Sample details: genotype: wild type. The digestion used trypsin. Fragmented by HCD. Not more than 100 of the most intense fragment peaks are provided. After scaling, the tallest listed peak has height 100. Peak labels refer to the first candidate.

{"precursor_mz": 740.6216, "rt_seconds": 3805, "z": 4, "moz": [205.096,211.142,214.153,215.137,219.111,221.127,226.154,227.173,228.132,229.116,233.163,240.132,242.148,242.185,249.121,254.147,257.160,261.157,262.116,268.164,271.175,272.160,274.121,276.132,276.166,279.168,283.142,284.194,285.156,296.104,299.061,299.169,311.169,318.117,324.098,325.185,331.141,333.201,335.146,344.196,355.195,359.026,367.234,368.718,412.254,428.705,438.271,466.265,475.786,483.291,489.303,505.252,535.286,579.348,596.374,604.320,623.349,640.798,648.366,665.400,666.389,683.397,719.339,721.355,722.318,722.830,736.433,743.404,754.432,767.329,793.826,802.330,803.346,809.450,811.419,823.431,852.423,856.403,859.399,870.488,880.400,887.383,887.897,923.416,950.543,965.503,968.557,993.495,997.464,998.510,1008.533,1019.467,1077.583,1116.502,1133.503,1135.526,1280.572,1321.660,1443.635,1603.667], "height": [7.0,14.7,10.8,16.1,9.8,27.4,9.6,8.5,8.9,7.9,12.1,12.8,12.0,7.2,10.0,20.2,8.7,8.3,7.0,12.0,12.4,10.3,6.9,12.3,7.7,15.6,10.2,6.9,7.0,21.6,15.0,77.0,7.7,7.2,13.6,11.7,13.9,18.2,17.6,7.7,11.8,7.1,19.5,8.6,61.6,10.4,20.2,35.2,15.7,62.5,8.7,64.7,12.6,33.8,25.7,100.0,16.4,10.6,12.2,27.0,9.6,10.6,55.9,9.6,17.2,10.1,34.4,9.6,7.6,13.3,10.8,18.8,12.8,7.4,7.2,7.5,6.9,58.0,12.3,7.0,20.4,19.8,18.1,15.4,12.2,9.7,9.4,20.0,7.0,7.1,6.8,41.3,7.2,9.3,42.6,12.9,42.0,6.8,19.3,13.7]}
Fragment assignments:
335.146	y2+
505.252	y4+
604.320	y5+
719.339	y6+
856.403	y7+
428.705	y7++
1019.467	y8+
1133.503	y9+
1280.572	y10+
640.798	y10++
1443.635	y11+
722.318	y11++
1603.667	y12+
802.330	y12++
887.383	y14++
299.169	b3+
412.254	b4+
483.291	b5+
596.374	b6+
683.397	b7+
754.432	b8+
968.557	b10+
318.117	y2-NH3+
1116.502	y9-NH3+
793.826	y12-NH3++
665.400	b7-H2O+
736.433	b8-H2O+
950.543	b10-H2O+
271.175	a3+
215.137	int(LT)
219.111	int(FA)
221.127	int(TF-CO)
227.173	int(LL)
242.148	int(AGL)
249.121	int(TF)
254.147	int(ALS-H2O)
262.116	int(FN)
272.160	int(ALS)
274.121	int(LC[Carbamidomethyl])
276.132	int(FAG)
284.194	int(GLL)
296.104	int(C[Carbamidomethyl]Y-CO)
324.098	int(C[Carbamidomethyl]Y)
331.141	int(GLC[Carbamidomethyl])
Best hit: [Carbamidomethyl]-AGLLALSALTFAGLC[Carbamidomethyl]YFNYHDVGIC[Carbamidomethyl]R, favoured
Precursor neutral mass: 2958.457 Da